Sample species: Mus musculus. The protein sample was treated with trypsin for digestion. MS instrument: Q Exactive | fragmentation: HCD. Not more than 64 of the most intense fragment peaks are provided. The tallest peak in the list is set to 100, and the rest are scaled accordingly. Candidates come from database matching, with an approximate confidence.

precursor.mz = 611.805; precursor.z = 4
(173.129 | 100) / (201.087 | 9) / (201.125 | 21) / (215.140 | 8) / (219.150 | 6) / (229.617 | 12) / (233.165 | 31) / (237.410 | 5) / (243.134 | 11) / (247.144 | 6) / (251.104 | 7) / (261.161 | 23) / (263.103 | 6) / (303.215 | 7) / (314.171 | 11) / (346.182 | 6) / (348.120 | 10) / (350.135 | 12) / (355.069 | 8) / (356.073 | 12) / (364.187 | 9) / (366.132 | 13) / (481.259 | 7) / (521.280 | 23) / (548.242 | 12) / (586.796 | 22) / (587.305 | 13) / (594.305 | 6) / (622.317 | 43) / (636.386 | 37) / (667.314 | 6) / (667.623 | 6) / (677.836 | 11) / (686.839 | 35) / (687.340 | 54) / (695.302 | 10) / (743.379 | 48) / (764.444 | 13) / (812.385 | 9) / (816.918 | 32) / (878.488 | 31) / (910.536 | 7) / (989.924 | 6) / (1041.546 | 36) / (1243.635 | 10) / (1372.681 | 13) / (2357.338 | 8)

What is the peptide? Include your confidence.
SIYSDFVFLEAMYNQGYIRK, high, 99%

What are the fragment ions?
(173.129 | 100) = a2 / (201.087 | 9) = internal EA / (201.125 | 21) = b2 / (215.140 | 8) = internal LE-CO / (219.150 | 6) = internal FV-CO / (229.617 | 12) = unassigned / (233.165 | 31) = internal FL-CO / (237.410 | 5) = unassigned / (243.134 | 11) = internal LE / (247.144 | 6) = internal FV / (251.104 | 7) = internal YS / (261.161 | 23) = internal FL / (263.103 | 6) = internal DF / (303.215 | 7) = y2 / (314.171 | 11) = internal LEA / (346.182 | 6) = b3-H2O / (348.120 | 10) = internal YSD-H2O / (350.135 | 12) = internal SDF / (355.069 | 8) = unassigned / (356.073 | 12) = unassigned / (364.187 | 9) = b3 / (366.132 | 13) = internal YSD / (481.259 | 7) = unassigned / (521.280 | 23) = y8++ / (548.242 | 12) = b5-H2O / (586.796 | 22) = y9++ / (587.305 | 13) = unassigned / (594.305 | 6) = unassigned / (622.317 | 43) = y10++ / (636.386 | 37) = y5 / (667.314 | 6) = unassigned / (667.623 | 6) = unassigned / (677.836 | 11) = y11-H2O++ / (686.839 | 35) = y11++ / (687.340 | 54) = y11++ iso1 / (695.302 | 10) = b6-H2O / (743.379 | 48) = y12++ / (764.444 | 13) = y6 / (812.385 | 9) = b7 / (816.918 | 32) = y13++ / (878.488 | 31) = y7 / (910.536 | 7) = unassigned / (989.924 | 6) = unassigned / (1041.546 | 36) = y8 / (1243.635 | 10) = y10 / (1372.681 | 13) = y11 / (2357.338 | 8) = unassigned

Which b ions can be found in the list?
b2, b3 and b7.

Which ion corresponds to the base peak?
Ion: a2. m/z: 173.129. Corresponds to the first 2 residues (SI), charge 1+, minus CO.

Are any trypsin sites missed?
The missed-cleavage count is 1, with no cut after R19.